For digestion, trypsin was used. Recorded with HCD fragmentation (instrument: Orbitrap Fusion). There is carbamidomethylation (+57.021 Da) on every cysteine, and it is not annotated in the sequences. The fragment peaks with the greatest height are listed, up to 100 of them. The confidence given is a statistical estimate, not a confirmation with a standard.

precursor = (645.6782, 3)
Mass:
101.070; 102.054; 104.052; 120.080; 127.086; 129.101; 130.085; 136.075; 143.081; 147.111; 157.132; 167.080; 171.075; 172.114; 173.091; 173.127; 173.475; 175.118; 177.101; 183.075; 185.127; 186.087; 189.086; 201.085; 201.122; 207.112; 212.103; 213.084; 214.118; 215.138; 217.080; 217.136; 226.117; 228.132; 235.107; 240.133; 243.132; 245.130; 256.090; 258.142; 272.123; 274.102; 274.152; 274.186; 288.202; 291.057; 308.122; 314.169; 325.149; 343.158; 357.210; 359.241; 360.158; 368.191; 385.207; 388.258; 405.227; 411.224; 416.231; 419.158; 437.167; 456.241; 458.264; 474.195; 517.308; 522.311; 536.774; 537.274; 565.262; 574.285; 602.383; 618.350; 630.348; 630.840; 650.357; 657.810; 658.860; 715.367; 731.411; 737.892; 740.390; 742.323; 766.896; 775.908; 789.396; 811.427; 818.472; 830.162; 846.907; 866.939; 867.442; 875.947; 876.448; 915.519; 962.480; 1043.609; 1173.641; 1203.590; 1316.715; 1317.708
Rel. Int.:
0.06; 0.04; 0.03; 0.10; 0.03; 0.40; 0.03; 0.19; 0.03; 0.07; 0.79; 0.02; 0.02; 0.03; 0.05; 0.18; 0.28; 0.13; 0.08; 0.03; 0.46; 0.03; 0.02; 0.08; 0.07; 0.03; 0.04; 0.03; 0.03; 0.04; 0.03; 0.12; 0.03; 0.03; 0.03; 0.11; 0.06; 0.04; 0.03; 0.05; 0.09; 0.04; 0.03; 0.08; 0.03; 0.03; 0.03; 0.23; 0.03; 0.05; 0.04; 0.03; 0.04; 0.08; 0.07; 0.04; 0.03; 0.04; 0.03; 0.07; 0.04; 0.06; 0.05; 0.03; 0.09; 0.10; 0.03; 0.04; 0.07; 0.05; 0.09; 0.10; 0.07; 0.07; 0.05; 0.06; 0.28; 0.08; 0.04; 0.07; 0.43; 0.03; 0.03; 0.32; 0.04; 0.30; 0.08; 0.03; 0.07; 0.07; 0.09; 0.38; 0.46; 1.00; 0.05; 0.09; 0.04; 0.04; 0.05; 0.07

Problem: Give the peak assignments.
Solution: y9 (915.519), a2 (157.132), y17++ 13C (876.448), b2 (185.127), y14++ (740.390), y17++ (875.947), y15++ (775.908), y16++ (811.427), y13++ (658.860), b3 (314.169), immonium Y (136.075), internal-SL-CO (173.127), y1 (175.118), internal-EK-H2O (240.133), y6 (618.350), y10++ (522.311), y17-NH3++ (867.442), internal-EAA (272.123), y5 (517.308), y10 (1043.609), internal-EA (201.085), y8 (818.472), b4 (385.207), internal-SL (201.122), y13 13C (1317.708), y17-H2O++ (866.939), y12++ (630.348), b5 (456.241), internal-LE (243.132), y9++ (458.264), internal-EA-CO (173.091), internal-EK (258.142), y13 (1316.715), internal-GSE (274.102), internal-YGSE (437.167), immonium E (102.054), a4 (357.210), internal-LT (215.138), internal-AY (235.107), internal-GSE-H2O (256.090), y15-H2O++ (766.896), y2 (288.202), internal-SE (217.080), internal-AY-CO (207.112), internal-AA (143.081), internal-YGS (308.122), internal-EA-H2O (183.075), y3 (359.241), internal-TS-H2O (171.075), internal-TS (189.086)

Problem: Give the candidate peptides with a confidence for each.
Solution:
- ALEAAYGSEKPSLTSAAIR	high, 99%

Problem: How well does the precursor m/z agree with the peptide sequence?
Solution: The calculated value is m/z 645.6776, and the resulting error is +1.0 ppm.